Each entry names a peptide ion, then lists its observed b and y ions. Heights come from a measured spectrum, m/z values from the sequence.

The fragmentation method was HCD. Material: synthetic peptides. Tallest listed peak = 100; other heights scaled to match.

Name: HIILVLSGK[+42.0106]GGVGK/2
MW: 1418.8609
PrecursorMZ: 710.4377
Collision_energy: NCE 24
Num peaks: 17
147.113 14 y1
204.134 4 y2
251.150 54 b2
360.224 3 y4
364.234 21 b3
477.318 11 b4
576.387 19 b5
644.373 4 y7
689.471 9 b6
731.405 27 y8
776.503 6 b7
844.489 34 y9
943.557 21 y10
1056.641 32 y11
1117.673 4 b11
1169.725 100 y12
1216.741 6 b12

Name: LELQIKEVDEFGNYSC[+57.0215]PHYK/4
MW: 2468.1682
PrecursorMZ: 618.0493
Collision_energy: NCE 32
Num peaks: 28
147.113 24 y1
243.134 99 b2
272.648 5 y4++
310.176 31 y2
352.663 4 y5++
356.218 12 b3
396.179 5 y6++
447.235 24 y3
477.711 19 y7++
484.277 17 b4
534.800 5 b9++
544.288 86 y4
563.243 12 y9++
597.361 5 b5
599.322 9 b10++
636.777 12 y10++
704.318 38 y5
705.326 13 y17+++
758.388 3 b13++
758.812 4 y12++
791.350 100 y6
854.498 10 b7
936.915 7 y15++
954.414 45 y7
993.457 7 y16++
1125.478 34 y9
1197.636 9 b10
1272.547 6 y10

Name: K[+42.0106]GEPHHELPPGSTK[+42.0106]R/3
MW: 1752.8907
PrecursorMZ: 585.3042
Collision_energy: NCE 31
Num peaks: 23
175.119 2 y1
228.134 6 b2
344.193 24 y6++
357.177 10 b3
364.677 10 b6++
392.719 100 y7++
429.199 40 b7++
485.741 30 b8++
533.304 2 y4
534.267 10 b9++
582.312 4 y10++
590.326 13 y5
591.289 5 b5
687.378 70 y6
699.368 5 y12++
728.347 4 b6
763.889 1 y13++
784.431 51 y7
792.400 5 y14++
857.390 20 b7
897.515 5 y8
970.474 47 b8
1026.558 4 y9

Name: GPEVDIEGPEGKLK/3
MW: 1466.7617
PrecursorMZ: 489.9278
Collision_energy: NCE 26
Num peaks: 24
147.113 8 y1
155.081 42 b2
260.197 5 y2
284.124 36 b3
336.208 41 y6++
364.719 58 y7++
383.193 8 b4
429.240 15 y8++
445.313 19 y4
485.782 22 y9++
498.219 19 b5
543.295 47 y10++
574.356 13 y5
592.830 65 y11++
611.304 22 b6
657.351 100 y12++
671.409 29 y6
705.877 2 y13++
728.430 69 y7
740.346 7 b7
797.368 6 b8
857.473 27 y8
970.557 4 y9
1085.584 8 y10

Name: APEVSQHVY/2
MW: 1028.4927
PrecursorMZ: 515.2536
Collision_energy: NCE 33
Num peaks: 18
169.097 39 b2
182.081 13 y1
281.150 16 y2
298.140 34 b3
317.153 3 y5++
375.182 30 b7++
397.208 7 b4
418.208 35 y3
424.717 4 b8++
479.735 100 y8++
484.240 2 b5
546.267 4 y4
612.299 7 b6
633.299 28 y5
732.367 29 y6
749.358 13 b7
861.410 28 y7
958.463 5 y8

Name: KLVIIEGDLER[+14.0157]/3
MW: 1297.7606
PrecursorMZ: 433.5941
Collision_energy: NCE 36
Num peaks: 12
189.135 64 y1
216.134 2 y3++
242.186 11 b2
318.177 55 y2
341.255 29 b3
431.261 85 y3
454.339 100 b4
546.288 20 y4
567.423 34 b5
603.310 95 y5
732.352 43 y6
845.436 2 y7

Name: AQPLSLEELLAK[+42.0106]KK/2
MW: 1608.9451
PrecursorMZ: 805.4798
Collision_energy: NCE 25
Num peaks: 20
147.113 5 y1
200.103 11 b2
275.208 2 y2
297.156 2 b3
410.240 2 b4
445.313 2 y3
497.272 1 b5
516.350 4 y4
600.864 1 y10++
629.434 2 y5
705.932 100 y12++
739.398 2 b7
742.519 1 y6
769.961 1 y13++
871.561 2 y7
1000.604 4 y8
1113.688 3 y9
1200.720 8 y10
1313.804 1 y11
1410.857 18 y12

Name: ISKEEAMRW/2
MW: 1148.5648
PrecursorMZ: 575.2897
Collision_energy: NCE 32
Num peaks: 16
201.123 12 b2
205.097 66 y1
329.218 4 b3
361.198 5 y2
411.184 5 y6++
458.261 8 b4
473.245 7 b8++
475.232 48 y7++
492.239 8 y3
518.748 67 y8++
563.276 22 y4
587.304 2 b5
692.318 52 y5
821.361 100 y6
949.456 29 y7
1036.488 60 y8

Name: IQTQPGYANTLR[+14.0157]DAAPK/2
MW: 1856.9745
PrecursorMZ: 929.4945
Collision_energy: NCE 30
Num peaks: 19
242.150 36 b2
244.166 27 y2
315.203 3 y3
343.198 13 b3
386.240 3 y4
471.256 8 b4
694.370 42 y13++
758.399 9 y14++
808.923 14 y15++
872.952 3 y16++
999.558 8 y9
1070.595 10 y10
1290.680 8 y12
1387.733 100 y13
1472.749 7 b13
1515.791 4 y14
1543.786 3 b14
1614.823 16 b15
1616.839 8 y15